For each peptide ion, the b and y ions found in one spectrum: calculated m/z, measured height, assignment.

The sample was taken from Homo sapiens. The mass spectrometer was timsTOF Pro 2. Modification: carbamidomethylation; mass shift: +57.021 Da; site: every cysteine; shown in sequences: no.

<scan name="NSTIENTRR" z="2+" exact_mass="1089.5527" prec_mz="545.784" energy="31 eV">
<mz>432.268 545.257 546.311 675.353 788.437 889.485 916.448</mz>
<intensity>62 100 50 29 50 33 47</intensity>
<annotation>"y3" "b5" "y4" "y5" "y6" "y7" "b8"</annotation>
</scan>

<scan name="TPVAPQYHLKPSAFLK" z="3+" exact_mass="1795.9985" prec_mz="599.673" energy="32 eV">
<mz>260.197 298.176 478.302 660.359 662.387 666.377 714.904 750.422 790.482 1203.688</mz>
<intensity>34 73 19 16 69 100 56 73 82 68</intensity>
<annotation>"y2" "b3" "y4" "b12(2+)" "y6" "y11(2+)" "y12(2+)" "y13(2+)" "y7" "y10"</annotation>
</scan>

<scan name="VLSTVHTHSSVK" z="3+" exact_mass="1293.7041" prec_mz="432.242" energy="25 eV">
<mz>333.213 398.209 498.267 541.783 557.304 598.325 658.352 795.411</mz>
<intensity>14 16 100 38 14 7 49 15</intensity>
<annotation>"y3" "y7(2+)" "y9(2+)" "y10(2+)" "y5" "y11(2+)" "y6" "y7"</annotation>
</scan>

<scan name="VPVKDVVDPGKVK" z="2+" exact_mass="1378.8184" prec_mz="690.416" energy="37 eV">
<mz>296.197 374.276 424.292 431.298 528.350 539.319 638.387 643.377 737.456 742.446 841.514 852.483 956.541 1084.636 1134.652 1183.704 1280.757</mz>
<intensity>13 10 19 9 100 8 25 19 5 4 4 31 5 23 13 25 10</intensity>
<annotation>"b3" "y3" "b4" "y4" "y5" "b5" "b6" "y6" "b7" "y7" "y8" "b8" "y9" "y10" "b11" "y11" "y12"</annotation>
</scan>

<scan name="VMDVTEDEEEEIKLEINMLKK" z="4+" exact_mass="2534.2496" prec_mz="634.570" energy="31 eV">
<mz>275.208 346.143 519.332 558.844 615.386 633.375 679.907 808.950 875.502 930.985 988.586 995.506 1046.030 1116.681 1229.765</mz>
<intensity>58 99 68 45 36 32 39 48 84 100 38 24 57 33 29</intensity>
<annotation>"y2" "b3" "y4" "y9(2+)" "y10(2+)" "y5" "y11(2+)" "y13(2+)" "y7" "y15(2+)" "y8" "y16(2+)" "y17(2+)" "y9" "y10"</annotation>
</scan>

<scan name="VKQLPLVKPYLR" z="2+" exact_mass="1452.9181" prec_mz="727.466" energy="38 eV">
<mz>356.229 469.313 548.319 566.366 676.414 679.450 775.482 778.519 888.567 985.619 1098.703 1226.762</mz>
<intensity>57 80 37 10 45 21 20 10 9 100 28 52</intensity>
<annotation>"b3" "b4" "y4" "b5" "y5" "b6" "y6" "b7" "y7" "y8" "y9" "y10"</annotation>
</scan>

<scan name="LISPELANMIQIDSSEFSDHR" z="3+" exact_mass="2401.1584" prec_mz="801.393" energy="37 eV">
<mz>227.175 312.178 314.207 395.678 427.205 482.710 514.237 540.223 540.303 596.765 660.794 661.305 717.336 790.348 839.878 875.397 877.380 964.412 969.507 996.460 1044.986 1079.439 1088.502 1145.044 1192.523 1320.582 1433.666 1678.749</mz>
<intensity>42 75 30 35 28 28 67 52 90 84 46 57 15 12 33 28 64 28 28 99 63 12 53 100 93 63 12 38</intensity>
<annotation>"b2" "y2" "b3" "y6(2+)" "y3" "y8(2+)" "y4" "y9(2+)" "b5" "y10(2+)" "y11(2+)" "y5" "y12(2+)" "y6" "y14(2+)" "y15(2+)" "y7" "y8" "b9" "y17(2+)" "y18(2+)" "y9" "y19(2+)" "y20(2+)" "y10" "y11" "y12" "y14"</annotation>
</scan>

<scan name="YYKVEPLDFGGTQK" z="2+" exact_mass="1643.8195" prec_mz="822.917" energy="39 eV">
<mz>327.134 455.229 490.262 554.297 637.330 683.340 752.357 780.393 962.494 1008.504 1091.537 1190.605 1318.700</mz>
<intensity>15 32 7 100 7 39 30 52 42 7 29 44 31</intensity>
<annotation>"b2" "b3" "y5" "b4" "y6" "b5" "y7" "b6" "y9" "b8" "y10" "y11" "y12"</annotation>
</scan>